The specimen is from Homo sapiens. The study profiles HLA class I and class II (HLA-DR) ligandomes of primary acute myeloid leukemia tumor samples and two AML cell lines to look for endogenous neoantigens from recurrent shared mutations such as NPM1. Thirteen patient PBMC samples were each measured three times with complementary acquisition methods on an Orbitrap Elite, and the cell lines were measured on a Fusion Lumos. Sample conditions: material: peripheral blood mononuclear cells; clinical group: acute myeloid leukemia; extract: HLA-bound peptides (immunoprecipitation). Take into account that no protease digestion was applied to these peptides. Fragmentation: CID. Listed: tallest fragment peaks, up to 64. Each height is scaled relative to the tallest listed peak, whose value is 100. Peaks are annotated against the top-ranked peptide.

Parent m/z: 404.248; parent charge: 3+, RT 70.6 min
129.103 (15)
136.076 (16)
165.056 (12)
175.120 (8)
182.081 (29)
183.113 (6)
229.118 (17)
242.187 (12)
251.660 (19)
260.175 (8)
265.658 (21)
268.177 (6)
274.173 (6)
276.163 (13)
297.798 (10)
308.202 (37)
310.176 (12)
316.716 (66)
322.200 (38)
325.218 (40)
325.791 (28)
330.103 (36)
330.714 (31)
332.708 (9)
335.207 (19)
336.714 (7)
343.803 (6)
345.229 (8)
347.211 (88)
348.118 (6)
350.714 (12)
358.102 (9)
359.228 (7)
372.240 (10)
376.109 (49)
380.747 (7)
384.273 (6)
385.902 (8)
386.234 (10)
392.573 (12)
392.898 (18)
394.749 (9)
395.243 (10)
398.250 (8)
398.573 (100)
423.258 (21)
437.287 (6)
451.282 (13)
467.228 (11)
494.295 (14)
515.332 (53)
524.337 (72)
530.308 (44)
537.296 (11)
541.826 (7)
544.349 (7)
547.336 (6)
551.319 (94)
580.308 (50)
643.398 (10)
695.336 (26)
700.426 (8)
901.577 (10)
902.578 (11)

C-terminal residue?
Tyrosine (Y)

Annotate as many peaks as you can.
ion	m/z
y1	182.081
y2	310.176
y3	423.258
y4	494.295
y5	551.319
y5^2+	276.163
y6^2+	332.708
y9^2+	541.826
b3	384.273
b4	547.336
b4^2+	274.173
b5^2+	330.714
b6^2+	359.228
b7^2+	394.749
b8	901.577
b8^2+	451.282
b9^2+	515.332
b2-NH3	268.177
b4-NH3	530.308
b4-NH3^2+	265.658
b5-NH3	643.398
b5-NH3^2+	322.200
b6-NH3	700.426
b6-NH3^2+	350.714
b7-NH3^2+	386.234
p-H2O^3+	398.250
p-NH3^3+	398.573
internal-LK	242.187
imm Y	136.076
b8 isotope	902.578

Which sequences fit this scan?
1. KRVYLGALKY: 0.99